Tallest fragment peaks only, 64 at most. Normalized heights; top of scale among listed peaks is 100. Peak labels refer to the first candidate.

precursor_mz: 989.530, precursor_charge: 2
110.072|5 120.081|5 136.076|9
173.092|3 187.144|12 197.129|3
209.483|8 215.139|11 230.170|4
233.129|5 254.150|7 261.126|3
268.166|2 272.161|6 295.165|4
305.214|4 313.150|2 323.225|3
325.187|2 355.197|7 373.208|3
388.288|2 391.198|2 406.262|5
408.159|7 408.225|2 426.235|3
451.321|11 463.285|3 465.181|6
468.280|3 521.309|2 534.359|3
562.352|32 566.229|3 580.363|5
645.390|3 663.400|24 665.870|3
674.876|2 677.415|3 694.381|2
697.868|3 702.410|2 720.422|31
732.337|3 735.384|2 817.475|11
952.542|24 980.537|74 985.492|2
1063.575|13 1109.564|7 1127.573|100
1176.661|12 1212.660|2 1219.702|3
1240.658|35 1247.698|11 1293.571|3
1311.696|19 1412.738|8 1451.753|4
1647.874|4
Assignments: 295.165 = y2, 406.262 = b1, 463.285 = b2, 562.352 = b3, 663.400 = b4, 720.422 = b5, 817.475 = b6, 980.537 = b7, 1127.573 = b8, 1240.658 = b9, 1311.696 = b10, 1412.738 = b11, 645.390 = b4-H2O, 702.410 = b5-H2O, 1063.575 = b8-CH4SO, 1109.564 = b8-H2O, 1176.661 = b9-CH4SO, 1247.698 = b10-CH4SO, 1451.753 = b12-H2O, 534.359 = a3, 952.542 = a7, 1212.660 = a9, 173.092 = AT internal, 187.144 = LT-CO internal, 197.129 = LT-H2O internal, 215.139 = LT internal, 233.129 = PY-CO internal, 254.150 = TGL-H2O internal, 261.126 = PY internal, 272.161 = TGL internal, 355.197 = VTGP internal, 373.208 = TGLT internal, 408.159 = PYM(ox) internal, 465.181 = GPYM(ox) internal, 136.076 = Y immonium, 305.214 = cleaved tag
Plausible peptides:
- (tmtpro)-TGVTGPYM(ox)LATGLTLY, probability 99%
PTMs: a TMTpro tag on the N-terminus and oxidation on M8
Calculated mass: 1977.0454 Da
Explained intensity: 85%
Bonds covered: 12 of 15
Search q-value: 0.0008
Protein match: ATP synthase subunit b (ATP5PB, A0A9F2KV11)
Species: Python bivittatus
Order taken from the database: G12-T14, L15-Y16

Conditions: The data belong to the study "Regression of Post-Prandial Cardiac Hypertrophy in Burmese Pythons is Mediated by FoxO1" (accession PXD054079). The sample analysed here came from Python bivittatus. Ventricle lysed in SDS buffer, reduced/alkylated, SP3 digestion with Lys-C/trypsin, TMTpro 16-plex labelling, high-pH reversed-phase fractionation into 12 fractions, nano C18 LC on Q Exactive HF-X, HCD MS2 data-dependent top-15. Experimental condition: material: heart ventricle tissue; mixed: pooled feeding timepoints (TMT multiplex). Proteins were subjected to digestion with trypsin. The measurements were made on Q Exactive HF-X. Processing: isotope clusters collapsed and converted to charge 1; other peaks left as measured.